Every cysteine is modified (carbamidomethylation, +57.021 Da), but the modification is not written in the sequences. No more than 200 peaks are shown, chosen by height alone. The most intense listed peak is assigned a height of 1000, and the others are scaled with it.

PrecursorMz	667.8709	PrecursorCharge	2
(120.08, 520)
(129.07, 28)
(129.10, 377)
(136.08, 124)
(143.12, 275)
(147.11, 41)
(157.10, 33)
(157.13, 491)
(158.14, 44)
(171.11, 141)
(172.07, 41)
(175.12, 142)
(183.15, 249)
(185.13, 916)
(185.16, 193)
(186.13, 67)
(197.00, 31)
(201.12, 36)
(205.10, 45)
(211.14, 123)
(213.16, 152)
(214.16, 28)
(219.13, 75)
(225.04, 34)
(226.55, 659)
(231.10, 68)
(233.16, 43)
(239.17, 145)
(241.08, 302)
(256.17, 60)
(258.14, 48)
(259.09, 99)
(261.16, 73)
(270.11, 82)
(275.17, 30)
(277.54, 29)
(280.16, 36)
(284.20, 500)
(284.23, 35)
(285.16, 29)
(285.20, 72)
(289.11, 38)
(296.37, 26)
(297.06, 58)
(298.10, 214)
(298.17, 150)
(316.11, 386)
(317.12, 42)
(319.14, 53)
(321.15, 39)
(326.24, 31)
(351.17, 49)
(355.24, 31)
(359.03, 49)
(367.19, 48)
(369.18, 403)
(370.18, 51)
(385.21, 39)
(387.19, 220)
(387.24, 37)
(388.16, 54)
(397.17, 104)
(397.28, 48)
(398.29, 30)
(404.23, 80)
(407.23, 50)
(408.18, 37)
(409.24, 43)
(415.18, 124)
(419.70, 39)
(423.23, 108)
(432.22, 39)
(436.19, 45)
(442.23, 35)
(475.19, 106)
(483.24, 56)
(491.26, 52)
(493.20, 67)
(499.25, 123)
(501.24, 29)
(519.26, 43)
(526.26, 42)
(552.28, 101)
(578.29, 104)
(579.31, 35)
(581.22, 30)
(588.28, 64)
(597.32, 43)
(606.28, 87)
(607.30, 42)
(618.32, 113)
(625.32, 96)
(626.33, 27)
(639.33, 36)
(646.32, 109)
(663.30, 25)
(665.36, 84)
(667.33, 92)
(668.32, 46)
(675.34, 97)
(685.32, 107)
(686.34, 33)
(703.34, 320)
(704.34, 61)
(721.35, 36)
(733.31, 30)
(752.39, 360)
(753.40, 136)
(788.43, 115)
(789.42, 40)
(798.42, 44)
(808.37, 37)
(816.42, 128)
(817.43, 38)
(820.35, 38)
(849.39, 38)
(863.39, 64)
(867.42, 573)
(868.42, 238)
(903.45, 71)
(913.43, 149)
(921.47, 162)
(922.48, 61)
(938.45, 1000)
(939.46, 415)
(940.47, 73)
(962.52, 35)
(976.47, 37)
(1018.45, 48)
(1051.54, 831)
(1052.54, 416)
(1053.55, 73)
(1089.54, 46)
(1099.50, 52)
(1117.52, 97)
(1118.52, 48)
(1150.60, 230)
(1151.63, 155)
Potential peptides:
1. ALVLADSLEFTR, 0.99
PTMs: none | Theoretical neutral mass: 1333.7242 Da | Error: +2.3 ppm | Matched intensity: 44% | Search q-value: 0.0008 | Protein's organism: Fervidobacterium pennivorans | Observed mass: 1333.727 Da
Marked peaks:
m/z 175.12: y1 +R
m/z 423.23: y3 +FT
m/z 552.28: y4 +E
m/z 665.36: y5 +L
m/z 752.39: y6 +S
m/z 867.42: y7 +D
m/z 938.45: y8 +A
m/z 1051.54: y9 +L
m/z 1150.60: y10 +V
m/z 185.13: b2 +AL
m/z 284.20: b3 +V
m/z 397.28: b4 +L
m/z 157.13: a2
m/z 326.24: internal-LVL
m/z 387.19: internal-LADS
m/z 120.08: imm F
m/z 158.14: a2 isotope
m/z 186.13: b2 isotope
m/z 285.20: b3 isotope
m/z 753.40: y6 isotope
m/z 868.42: y7 isotope
m/z 939.46: y8 isotope
m/z 940.47: y8 2nd isotope
m/z 1052.54: y9 isotope
m/z 1053.55: y9 2nd isotope

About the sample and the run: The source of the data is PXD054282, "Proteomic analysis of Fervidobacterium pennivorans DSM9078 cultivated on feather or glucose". Sample source (organism): Fervidobacterium pennivorans DSM 9078. The sample: strain: DSM 9078; genome: CP003260. The protease here was trypsin. Run on Orbitrap Exploris 480.